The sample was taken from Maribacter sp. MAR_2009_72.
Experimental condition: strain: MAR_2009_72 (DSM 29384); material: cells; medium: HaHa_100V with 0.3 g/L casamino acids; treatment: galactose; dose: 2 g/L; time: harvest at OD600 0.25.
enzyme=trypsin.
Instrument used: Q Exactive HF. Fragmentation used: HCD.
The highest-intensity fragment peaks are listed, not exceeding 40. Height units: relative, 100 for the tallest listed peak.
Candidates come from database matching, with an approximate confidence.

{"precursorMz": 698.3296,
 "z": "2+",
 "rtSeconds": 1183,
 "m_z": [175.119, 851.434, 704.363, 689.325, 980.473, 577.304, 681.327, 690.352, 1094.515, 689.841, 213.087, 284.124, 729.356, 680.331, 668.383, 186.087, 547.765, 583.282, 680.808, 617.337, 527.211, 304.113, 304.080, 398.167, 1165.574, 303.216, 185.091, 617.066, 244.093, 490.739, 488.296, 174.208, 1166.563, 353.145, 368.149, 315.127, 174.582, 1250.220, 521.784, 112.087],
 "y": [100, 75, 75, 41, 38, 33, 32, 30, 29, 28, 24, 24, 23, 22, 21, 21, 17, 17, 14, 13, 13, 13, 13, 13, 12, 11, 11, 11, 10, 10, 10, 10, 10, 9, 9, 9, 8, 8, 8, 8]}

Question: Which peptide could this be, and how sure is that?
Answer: ETANEFSENAKR
ID confidence: firm, 99%

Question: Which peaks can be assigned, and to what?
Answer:
y1+	175.119
y7+	851.434
y6+	704.363
parent-H2O++	689.325
y8+	980.473
y9+	1094.515
b2-H2O+	213.087
b3-H2O+	284.124
int. AN	186.087
y9++	547.765
y10++	583.282
y5+	617.337
b5-H2O+	527.211
b4-H2O+	398.167
y10+	1165.574
y2+	303.216
int. NE	244.093
y8++	490.739
y4+	488.296
Imm-R-NH3	112.087

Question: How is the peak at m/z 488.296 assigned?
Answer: The ion y4+ gives the peak at m/z 488.296; it corresponds to the last 4 residues (NAKR), charge 1+.

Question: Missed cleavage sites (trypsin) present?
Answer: The enzyme failed to cut after K11, giving a count of 1.